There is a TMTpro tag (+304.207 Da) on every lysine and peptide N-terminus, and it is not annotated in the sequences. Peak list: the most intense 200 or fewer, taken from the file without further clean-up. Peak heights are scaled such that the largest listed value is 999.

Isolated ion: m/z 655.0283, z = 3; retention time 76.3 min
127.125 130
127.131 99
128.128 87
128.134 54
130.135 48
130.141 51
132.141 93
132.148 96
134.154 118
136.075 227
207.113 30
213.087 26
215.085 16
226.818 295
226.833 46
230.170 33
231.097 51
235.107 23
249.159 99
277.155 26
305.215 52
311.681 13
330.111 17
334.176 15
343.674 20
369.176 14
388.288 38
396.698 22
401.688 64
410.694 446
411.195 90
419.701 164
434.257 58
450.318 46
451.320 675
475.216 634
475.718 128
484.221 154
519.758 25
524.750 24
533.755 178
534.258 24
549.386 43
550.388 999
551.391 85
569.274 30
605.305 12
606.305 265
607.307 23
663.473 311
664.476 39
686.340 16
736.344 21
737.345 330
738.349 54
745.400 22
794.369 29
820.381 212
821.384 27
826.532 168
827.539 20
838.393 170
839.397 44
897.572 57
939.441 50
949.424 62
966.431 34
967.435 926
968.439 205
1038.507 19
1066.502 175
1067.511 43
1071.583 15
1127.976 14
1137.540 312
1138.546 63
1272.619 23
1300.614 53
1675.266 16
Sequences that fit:
1. EGDMTEVAYIVK, probability 99%
Modified residues: only the fixed ones
Theoretical neutral mass: 1962.0629 Da
Explained intensity: 71%
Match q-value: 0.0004
Protein match: Putative transcriptional regulator (Bd3465, Q6MHS5)
Residues: 153-164
Protein's organism: Bdellovibrio bacteriovorus
Order not shown by the fragments: G2-D3
Peak identities: 451.320 y1, 550.388 y2, 663.473 y3, 826.532 y4, 897.572 y5, 434.257 b1, 606.305 b3, 737.345 b4, 838.393 b5, 967.435 b6, 1066.502 b7, 1137.540 b8, 1300.614 b9, 820.381 b5-H2O, 949.424 b6-H2O, 939.441 a6, 1038.507 a7, 207.113 internal AY-CO, 213.087 internal TE-H2O, 231.097 internal TE, 235.107 internal AY, 249.159 internal YI-CO, 277.155 internal YI, 334.176 internal VAY, 136.075 Y immonium, 305.215 tag ion, 127.125 reporter ion, 127.131 reporter ion, 128.128 reporter ion, 128.134 reporter ion, 130.135 reporter ion, 130.141 reporter ion, 132.141 reporter ion, 132.148 reporter ion, 134.154 reporter ion, 551.391 y2 M+1, 607.307 b3 M+1, 664.476 y3 M+1, 738.349 b4 M+1, 821.384 b5-H2O M+1, 827.539 y4 M+1, 839.397 b5 M+1, 968.439 b6 M+1, 1067.511 b7 M+1, 1138.546 b8 M+1

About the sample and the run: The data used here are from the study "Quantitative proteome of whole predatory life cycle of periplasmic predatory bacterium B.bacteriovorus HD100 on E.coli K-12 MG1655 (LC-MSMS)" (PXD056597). Sample species: Bdellovibrio bacteriovorus HD100. Sample details: strain: HD100 and K-12 MG1655; material: cell pellet; genotype: wild type; medium: Ca/HEPES buffer. Peptides were produced with trypsin as the protease. Spectra from Orbitrap Fusion Lumos.